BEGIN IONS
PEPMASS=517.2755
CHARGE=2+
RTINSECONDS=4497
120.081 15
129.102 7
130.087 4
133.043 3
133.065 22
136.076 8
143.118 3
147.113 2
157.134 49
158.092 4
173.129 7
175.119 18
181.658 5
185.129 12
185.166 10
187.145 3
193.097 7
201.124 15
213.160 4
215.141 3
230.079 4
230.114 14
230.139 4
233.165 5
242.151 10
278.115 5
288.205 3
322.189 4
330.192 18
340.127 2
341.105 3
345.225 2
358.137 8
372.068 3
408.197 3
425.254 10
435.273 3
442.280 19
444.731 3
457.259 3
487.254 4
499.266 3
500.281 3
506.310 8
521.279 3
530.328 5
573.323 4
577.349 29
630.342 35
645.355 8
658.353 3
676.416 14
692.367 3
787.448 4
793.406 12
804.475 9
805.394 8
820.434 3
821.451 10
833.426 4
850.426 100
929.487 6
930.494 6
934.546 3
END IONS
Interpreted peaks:
- y1 +R, 175.12
- y2 +F, 322.19
- y3 +L, 435.27
- y4 +A, 506.31
- y5 +A, 577.35
- y6 +V, 676.42
- y7 +Q, 804.48
- b2 +ND, 230.08
- b3 +Q, 358.14
- y1-NH3, 158.09
- y7-NH3, 787.45
- b3-H2O, 340.13
- imm(F), 120.08
Potential peptides:
1. NDQVAALFR [0.99]
PTMs: none | Molecular formula: C45H72N14O14 | Precursor error: +1.2 ppm | Protein match: Argininosuccinate lyase (argH, P9WPY7) | Residues: 115-123 | Observed mass: 1032.536 Da | Order not shown by the fragments: N1-D2
Probable co-eluting peptide: AIGYGMPGIR (2+, m/z 517.78): b2 185.13, b3 242.15, y2 288.21, y3 345.23, y4 442.28, y5 573.32, y6 630.34, y7 793.41, y8 850.43

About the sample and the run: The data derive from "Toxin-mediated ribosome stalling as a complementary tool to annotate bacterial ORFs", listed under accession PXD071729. Source species: Mycobacterium tuberculosis H37Rv. Enzyme: trypsin. Spectra were acquired on Orbitrap Eclipse.